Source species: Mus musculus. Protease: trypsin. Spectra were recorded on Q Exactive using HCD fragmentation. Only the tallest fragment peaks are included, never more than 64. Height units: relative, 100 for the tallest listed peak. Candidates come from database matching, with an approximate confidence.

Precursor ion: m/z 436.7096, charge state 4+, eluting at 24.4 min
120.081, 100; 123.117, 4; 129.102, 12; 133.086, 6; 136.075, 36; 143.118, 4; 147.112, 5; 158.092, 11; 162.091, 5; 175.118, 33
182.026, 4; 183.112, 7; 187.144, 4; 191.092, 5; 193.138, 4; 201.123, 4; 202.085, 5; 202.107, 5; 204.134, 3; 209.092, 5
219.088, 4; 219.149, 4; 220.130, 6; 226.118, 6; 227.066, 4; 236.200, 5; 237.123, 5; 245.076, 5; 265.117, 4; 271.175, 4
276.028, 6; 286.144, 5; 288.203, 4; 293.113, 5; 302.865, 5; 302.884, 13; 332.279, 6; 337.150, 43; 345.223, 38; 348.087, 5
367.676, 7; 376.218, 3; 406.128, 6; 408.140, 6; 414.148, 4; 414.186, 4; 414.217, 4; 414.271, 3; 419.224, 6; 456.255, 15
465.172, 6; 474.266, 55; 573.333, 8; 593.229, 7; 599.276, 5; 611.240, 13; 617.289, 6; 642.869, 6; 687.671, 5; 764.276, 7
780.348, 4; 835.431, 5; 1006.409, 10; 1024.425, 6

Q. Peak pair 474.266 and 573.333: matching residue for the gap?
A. Difference 99.067, in line with valine (V) (residue mass 99.068).

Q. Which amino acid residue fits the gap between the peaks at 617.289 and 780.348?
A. Difference 163.059, in line with tyrosine (Y) (residue mass 163.063).

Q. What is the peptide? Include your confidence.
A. NKDTGTYEDFVEGLR, 0.98

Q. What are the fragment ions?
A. {"y1": 175.118, "y2": 288.203, "y3": 345.223, "y4": 474.266, "y5": 573.333, "y7": 835.431, "b6": 617.289, "b7": 780.348, "b9": 1024.425, "y1-17": 158.092, "y2-17": 271.175, "y4-18": 456.255, "b2-17": 226.118, "b6-18": 599.276, "b9-18": 1006.409, "int. ED-18": 227.066, "int. TY-28": 237.123, "int. ED": 245.076, "int. TY": 265.117, "int. YE": 293.113, "int. YED": 408.140, "imm F": 120.081, "imm Y": 136.075}